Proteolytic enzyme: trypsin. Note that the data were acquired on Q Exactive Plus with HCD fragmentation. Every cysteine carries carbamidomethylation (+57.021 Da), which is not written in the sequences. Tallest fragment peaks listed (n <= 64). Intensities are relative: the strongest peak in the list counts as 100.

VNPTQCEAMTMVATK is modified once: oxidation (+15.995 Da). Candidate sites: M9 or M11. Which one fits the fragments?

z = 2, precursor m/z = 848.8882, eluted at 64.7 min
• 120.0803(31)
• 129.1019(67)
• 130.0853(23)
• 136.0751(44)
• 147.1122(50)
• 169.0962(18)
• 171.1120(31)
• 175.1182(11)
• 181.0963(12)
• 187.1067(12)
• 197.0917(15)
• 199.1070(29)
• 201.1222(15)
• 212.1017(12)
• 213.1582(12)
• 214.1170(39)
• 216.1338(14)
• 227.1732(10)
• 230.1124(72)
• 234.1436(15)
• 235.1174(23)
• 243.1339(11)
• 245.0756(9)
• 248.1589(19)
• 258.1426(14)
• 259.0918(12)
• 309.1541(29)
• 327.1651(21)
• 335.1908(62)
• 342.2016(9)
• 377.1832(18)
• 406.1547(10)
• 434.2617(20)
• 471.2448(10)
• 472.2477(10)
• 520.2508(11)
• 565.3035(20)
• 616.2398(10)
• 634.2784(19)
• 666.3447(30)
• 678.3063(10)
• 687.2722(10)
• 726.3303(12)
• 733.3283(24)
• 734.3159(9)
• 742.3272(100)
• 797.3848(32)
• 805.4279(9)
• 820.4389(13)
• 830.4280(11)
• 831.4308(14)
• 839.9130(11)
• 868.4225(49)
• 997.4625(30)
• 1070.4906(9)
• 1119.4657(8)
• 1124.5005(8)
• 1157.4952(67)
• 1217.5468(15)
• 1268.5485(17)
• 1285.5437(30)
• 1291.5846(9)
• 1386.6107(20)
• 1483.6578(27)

It is on M11, making the peptide VNPTQCEAMTM(+15.99)VATK. ion(s): y5 at 565.3035 and y6 at 666.3447 | fits: M11 | does not fit: M9.

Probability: 99%
Peaks accounted for: 742.3272 y13²⁺, 230.1124 internal TQ, 129.1019 y1-H2O, 1157.4952 y10, 147.1122 y1, 868.4225 y8, 214.1170 b2, 797.3848 y7, 171.1120 internal VA, 1285.5437 y11, 666.3447 y6, 997.4625 y9, 199.1070 internal PT, 309.1541 internal PTQ-H2O, 1483.6578 y13, 733.3283 y13-H2O²⁺, 130.0853 y1-NH3, 327.1651 internal PTQ, 565.3035 y5, 1386.6107 y12, 248.1589 y2, 634.2784 y11-H2O²⁺, 197.0917 b2-NH3, 212.1017 internal NP, 181.0963 internal PT-H2O, 687.2722 internal PTQCEA, 616.2398 internal PTQCE